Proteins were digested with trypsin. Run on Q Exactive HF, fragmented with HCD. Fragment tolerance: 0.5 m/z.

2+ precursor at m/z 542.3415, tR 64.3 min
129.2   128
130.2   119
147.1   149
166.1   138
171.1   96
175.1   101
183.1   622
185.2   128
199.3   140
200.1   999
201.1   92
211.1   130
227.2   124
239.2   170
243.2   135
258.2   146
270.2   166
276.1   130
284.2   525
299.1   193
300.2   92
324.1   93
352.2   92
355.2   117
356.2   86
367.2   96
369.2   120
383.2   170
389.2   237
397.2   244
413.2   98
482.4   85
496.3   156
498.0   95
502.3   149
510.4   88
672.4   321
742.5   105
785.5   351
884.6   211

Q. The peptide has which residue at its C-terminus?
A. Lysine, i.e. K.

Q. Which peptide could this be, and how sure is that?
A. AQVLGLLLEK
Confidence: 99%

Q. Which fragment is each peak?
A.
147.1 → y1
276.1 → y2
389.2 → y3
502.3 → y4
672.4 → y6
785.5 → y7
884.6 → y8
200.1 → b2
299.1 → b3
258.2 → y2-H2O
183.1 → b2-NH3

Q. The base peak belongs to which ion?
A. The m/z 200.1 peak is b2, meaning the first 2 residues (AQ), charge 1+.

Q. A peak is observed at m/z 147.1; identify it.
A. m/z 147.1 represents y1, namely the last residue (K), charge 1+.

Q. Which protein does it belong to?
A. Maestro heat-like repeat-containing protein family member 1 (MROH1, Q8NDA8), residues 1160 to 1169.